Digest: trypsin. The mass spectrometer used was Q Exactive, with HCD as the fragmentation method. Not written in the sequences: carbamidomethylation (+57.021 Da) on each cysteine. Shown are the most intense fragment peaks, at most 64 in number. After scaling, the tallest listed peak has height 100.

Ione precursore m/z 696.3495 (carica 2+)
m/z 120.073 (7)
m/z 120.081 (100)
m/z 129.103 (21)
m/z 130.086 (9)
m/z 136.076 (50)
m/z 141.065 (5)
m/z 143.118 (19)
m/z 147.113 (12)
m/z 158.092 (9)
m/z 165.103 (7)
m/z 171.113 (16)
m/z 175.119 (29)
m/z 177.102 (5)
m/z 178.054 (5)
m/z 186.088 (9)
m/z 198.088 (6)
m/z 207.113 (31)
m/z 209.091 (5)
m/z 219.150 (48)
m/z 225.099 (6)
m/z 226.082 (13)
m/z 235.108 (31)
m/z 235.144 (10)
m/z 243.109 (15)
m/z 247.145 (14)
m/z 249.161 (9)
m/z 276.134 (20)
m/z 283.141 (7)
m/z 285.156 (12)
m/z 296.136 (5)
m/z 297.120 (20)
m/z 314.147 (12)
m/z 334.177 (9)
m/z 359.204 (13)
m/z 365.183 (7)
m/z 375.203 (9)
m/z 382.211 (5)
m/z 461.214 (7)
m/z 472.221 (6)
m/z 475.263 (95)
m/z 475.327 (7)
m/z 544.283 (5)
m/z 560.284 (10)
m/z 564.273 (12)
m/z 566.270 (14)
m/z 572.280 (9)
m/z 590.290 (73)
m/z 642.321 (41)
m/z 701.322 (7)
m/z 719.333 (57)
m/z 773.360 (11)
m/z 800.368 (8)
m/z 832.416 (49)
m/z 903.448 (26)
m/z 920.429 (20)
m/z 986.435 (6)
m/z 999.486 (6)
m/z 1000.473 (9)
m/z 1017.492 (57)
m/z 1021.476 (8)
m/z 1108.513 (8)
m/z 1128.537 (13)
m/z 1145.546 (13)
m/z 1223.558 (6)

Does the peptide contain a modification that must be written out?
Modified: yes (deamidation on N8).

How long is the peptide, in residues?
Residues: 13.

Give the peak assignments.
  175.12 y1 +R
  475.26 y5
  590.29 y6 +N(+0.98)
  719.33 y7 +E
  832.42 y8 +L
  903.45 y9 +A
  1017.49 y10 +N
  1145.55 y11 +Q
  247.15 b2 +VF
  375.20 b3 +Q
  560.28 b5 +NA
  158.09 y1-NH3
  572.28 y6-H2O
  701.32 y7-H2O
  999.49 y10-H2O
  1000.47 y10-NH3
  1128.54 y11-NH3
  564.27 y11-H2O(2+)
  472.22 b4-NH3
  219.15 a2
  186.09 NA internal
  243.11 QN internal
  276.13 FQ internal
  314.15 QNA internal
  461.21 FQNA internal
  120.08 immonium F

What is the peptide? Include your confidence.
VFQNALEN(+0.98)GGSVR, probability 99%

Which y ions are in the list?
y1, y5, y6, y7, y8, y9, y10 and y11.